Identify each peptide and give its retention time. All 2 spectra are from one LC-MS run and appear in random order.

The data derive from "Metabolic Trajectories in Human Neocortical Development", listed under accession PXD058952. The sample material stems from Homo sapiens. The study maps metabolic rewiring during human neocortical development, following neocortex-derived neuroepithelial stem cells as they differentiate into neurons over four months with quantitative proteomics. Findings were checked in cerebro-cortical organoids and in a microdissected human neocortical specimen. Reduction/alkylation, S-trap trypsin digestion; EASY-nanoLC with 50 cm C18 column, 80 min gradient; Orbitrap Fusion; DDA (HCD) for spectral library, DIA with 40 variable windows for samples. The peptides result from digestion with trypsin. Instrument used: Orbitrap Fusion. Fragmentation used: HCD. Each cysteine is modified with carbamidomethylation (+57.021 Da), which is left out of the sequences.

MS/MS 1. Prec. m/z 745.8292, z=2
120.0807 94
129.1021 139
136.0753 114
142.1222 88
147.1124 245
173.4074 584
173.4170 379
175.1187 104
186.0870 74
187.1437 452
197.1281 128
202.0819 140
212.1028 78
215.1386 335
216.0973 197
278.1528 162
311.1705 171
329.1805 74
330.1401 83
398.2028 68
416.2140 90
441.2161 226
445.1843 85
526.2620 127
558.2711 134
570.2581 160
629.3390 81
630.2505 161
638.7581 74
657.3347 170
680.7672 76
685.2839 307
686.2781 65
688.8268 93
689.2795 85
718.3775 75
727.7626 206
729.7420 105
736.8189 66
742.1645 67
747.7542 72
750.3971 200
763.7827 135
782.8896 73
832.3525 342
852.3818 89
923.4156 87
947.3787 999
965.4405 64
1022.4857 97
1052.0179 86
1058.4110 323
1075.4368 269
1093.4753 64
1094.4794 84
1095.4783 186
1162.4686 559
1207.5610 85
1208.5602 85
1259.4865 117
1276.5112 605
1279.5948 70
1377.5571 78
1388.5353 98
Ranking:
- LTNSQN(+0.98)FDEYMK	firm, 99%
Fragment annotation: y7 (947.3787), y10 (1276.5112), y9 (1162.4686), a2 (187.1437), y6 (832.3525), b2 (215.1386), y8-NH3 (1058.4110), y5 (685.2839), y8 (1075.4368), y1 (147.1124), y3 (441.2161), int TN (216.0973), b3-H2O (311.1705), y2 (278.1528), y10-NH3 2+ (630.2505), y4 (570.2581), int NS (202.0819), y1-H2O (129.1021), b2-H2O (197.1281), b5-H2O (526.2620), y10-NH3 (1259.4865), imm(Y) (136.0753), imm(F) (120.0807), b4 (416.2140), y11 2+ (689.2795), int NSQ (330.1401), y11 (1377.5571), y11-NH3 2+ (680.7672), b3 (329.1805), y10 2+ (638.7581), b4-H2O (398.2028), p-H2O 2+ (736.8189)
Elution time: 82.6 minutes

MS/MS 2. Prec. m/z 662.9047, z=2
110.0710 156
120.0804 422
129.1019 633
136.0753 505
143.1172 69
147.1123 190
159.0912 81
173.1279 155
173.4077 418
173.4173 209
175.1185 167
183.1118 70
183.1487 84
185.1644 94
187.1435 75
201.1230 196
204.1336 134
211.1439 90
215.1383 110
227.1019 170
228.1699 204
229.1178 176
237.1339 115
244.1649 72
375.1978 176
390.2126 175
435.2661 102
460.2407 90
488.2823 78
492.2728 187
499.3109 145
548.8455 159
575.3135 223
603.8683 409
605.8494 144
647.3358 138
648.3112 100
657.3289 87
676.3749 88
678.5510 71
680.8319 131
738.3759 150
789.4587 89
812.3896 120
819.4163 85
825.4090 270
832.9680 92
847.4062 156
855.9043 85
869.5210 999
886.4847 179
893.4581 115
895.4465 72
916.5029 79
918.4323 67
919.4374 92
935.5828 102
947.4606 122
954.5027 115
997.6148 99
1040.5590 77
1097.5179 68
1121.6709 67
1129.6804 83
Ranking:
- IDVKPLGVIWGK	firm, 99%
Fragment annotation: y8 (869.5210), y1-H2O (129.1019), a2 (201.1230), y1 (147.1123), b2 (229.1178), y3 (390.2126), y10 2+ (548.8455), y9 2+ (499.3109), y2 (204.1336), y8 2+ (435.2661), b9 (935.5828), y9 (997.6148), imm(W) (159.0912), b10 (1121.6709)
Elution time: 117.4 minutes